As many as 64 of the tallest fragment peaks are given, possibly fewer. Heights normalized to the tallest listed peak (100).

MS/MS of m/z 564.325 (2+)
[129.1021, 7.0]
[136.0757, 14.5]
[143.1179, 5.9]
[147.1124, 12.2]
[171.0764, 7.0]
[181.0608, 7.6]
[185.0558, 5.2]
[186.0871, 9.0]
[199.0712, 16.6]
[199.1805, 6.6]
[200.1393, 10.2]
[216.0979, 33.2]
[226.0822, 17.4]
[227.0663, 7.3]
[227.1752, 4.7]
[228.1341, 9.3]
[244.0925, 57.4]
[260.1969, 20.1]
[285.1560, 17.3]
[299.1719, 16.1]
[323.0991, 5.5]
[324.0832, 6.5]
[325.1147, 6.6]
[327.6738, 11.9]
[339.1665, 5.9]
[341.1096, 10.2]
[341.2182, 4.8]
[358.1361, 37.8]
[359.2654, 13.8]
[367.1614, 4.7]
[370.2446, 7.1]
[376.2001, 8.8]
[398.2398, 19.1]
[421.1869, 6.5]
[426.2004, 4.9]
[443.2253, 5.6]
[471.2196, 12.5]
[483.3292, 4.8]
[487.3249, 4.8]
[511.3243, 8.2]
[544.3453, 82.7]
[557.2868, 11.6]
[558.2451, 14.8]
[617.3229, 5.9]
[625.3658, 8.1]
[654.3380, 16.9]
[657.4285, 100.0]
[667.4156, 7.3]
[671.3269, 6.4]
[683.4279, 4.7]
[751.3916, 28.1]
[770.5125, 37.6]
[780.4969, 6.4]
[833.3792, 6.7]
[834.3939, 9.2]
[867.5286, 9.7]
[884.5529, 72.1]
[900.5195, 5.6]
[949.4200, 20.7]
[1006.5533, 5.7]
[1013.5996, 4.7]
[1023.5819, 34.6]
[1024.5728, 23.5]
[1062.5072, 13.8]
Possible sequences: {"NENIIGQVLK": "high"}
Molecular formula: C49H86N14O16
Theoretical neutral mass: 1126.6346 Da
Intensity explained: 64%
Backbone bonds with an ion: 9 of 9
Source protein: NADP-dependent oxidoreductase domain-containing protein (g.36223, A0A1B6FRX0)
Neutral mass: 1126.635 Da
Identified fragments: 129.1021 y(1)-H2O, 147.1124 y(1), 186.0871 internal GQ, 199.1805 internal II-CO, 200.1393 internal NI-CO, 216.0979 a(2), 226.0822 b(2)-H2O, 227.0663 b(2)-NH3, 227.1752 internal II, 228.1341 internal NI, 244.0925 b(2), 260.1969 y(2), 285.1560 internal GQV, 299.1719 internal IGQ, 341.1096 b(3)-NH3, 341.2182 internal NII, 358.1361 b(3), 359.2654 y(3), 398.2398 internal NIIG, 443.2253 a(4), 471.2196 b(4), 487.3249 y(4), 544.3453 y(5), 657.4285 y(6), 770.5125 y(7), 867.5286 y(8)-NH3, 884.5529 y(8), 1013.5996 y(9)
Probable second peptide in the scan: ESGSVGLLDYIHC(cam)NK/3 at m/z 564.61, with 421.1869 y(3), 558.2451 y(4), 671.3269 y(5), 834.3939 y(6), 949.4200 y(7), 1062.5072 y(8)

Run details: The study traces how sperm conjugation evolved across arthropods and uses comparative proteomics of spermatostyles (sperm conjugate structures) from true bugs to test for molecular convergence with beetles. Spermatostyles pooled from several males were prepared in two replicate samples per species, each split into four gel slices. The sample: organism: Cuerna striata; material: spermatostyles (pooled from several males); extract: SDS-PAGE gel slice, in-gel tryptic digest; fraction: gel slice 3. Cleaved with trypsin. Acquired on Orbitrap Fusion Lumos.